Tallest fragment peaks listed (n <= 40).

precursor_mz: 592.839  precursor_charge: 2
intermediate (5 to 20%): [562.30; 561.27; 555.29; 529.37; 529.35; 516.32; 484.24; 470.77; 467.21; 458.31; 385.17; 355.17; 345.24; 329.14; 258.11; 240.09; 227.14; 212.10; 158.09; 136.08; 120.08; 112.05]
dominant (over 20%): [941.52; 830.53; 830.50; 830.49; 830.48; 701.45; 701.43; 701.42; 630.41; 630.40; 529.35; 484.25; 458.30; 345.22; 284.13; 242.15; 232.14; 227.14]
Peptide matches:
#1 (+42.01)-ALQEATALLGR [99%]
Mods: acetylation on the N-terminus | Elemental formula: C51H89N15O17 | Calculated mass: 1183.6561 Da | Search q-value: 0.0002 | Species: Chlamydomonas reinhardtii
Assignments: {"158.09": "y1-17", "227.14": "b2", "232.14": "y2", "345.22": "y3", "458.31": "y4", "467.21": "b4-17", "484.24": "b4", "529.35": "y5", "555.29": "b5", "630.40": "y6", "701.43": "y7", "830.48": "y8", "941.52": "y9-17"}

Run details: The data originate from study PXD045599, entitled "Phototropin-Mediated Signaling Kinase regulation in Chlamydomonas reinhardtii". The sample analysed here came from Chlamydomonas reinhardtii. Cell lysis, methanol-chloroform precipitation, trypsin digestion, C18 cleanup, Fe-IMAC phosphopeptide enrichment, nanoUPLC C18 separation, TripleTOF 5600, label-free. Protease for the digest: trypsin. MS instrument: TripleTOF 5600.